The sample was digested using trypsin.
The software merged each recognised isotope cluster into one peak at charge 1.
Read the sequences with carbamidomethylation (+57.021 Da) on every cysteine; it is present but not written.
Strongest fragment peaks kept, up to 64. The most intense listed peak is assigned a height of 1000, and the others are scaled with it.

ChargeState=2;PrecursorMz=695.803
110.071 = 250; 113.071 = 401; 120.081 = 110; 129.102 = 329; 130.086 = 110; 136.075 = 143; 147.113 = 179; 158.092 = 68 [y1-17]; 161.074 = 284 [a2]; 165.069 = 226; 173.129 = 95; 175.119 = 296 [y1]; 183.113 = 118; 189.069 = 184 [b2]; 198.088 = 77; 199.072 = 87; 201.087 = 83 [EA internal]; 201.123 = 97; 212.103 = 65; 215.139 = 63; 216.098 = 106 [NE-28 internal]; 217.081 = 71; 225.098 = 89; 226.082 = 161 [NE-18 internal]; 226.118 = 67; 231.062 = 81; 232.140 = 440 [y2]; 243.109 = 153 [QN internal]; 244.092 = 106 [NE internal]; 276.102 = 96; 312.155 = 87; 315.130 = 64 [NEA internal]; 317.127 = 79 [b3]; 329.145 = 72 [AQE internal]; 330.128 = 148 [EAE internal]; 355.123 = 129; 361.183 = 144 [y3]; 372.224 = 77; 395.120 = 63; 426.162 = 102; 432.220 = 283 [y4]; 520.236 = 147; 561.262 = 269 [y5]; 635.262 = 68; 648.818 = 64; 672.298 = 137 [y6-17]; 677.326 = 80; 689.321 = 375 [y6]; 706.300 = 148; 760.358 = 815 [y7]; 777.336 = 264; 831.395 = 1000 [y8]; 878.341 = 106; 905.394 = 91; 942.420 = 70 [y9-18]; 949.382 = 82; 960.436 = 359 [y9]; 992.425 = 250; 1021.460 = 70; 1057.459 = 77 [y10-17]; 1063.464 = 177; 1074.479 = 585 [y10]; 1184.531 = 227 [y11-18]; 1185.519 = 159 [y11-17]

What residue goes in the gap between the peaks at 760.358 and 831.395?
The interval measures 71.037 and matches alanine (A), residue mass 71.037.

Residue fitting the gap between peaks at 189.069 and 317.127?
The spacing of 128.058 matches glutamine (Q), whose residue mass is 128.059.

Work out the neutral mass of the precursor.
With 1.00728 as the proton mass, (m/z − 1.00728) × 2 = 1389.591 Da.

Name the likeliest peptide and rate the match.
1. GMQNEAAQEAEGR	secure, 99%